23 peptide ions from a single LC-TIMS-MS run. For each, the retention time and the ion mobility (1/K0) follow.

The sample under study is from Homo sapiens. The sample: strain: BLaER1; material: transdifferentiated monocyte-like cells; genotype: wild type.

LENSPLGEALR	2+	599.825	44.7	0.910
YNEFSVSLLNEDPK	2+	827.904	69.1	1.056
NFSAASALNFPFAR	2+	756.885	80.3	0.989
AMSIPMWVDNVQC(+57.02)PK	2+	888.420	75.9	1.098
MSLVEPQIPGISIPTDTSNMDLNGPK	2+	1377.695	86.1	1.365
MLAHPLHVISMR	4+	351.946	35.7	0.727
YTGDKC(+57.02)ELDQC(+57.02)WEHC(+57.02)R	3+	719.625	27.7	0.948
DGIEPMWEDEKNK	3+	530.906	39.7	0.820
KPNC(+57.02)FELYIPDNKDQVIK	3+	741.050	58.1	0.925
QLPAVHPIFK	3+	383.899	44.1	0.756
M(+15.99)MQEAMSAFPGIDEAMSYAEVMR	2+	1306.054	89.3	1.299
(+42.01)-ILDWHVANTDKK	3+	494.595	59.3	0.755
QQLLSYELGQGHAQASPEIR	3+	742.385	53.6	0.922
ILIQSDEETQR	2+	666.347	23.2	0.948
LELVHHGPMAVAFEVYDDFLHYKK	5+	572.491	86.8	0.825
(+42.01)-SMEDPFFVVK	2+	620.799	85.7	0.911
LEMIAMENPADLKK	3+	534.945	55.0	0.825
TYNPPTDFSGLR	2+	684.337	50.5	0.960
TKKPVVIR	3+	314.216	2.9	0.679
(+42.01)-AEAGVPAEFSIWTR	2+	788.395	80.2	0.999
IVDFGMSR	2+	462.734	38.1	0.782
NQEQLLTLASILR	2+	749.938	85.7	1.018
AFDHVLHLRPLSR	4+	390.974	40.6	0.730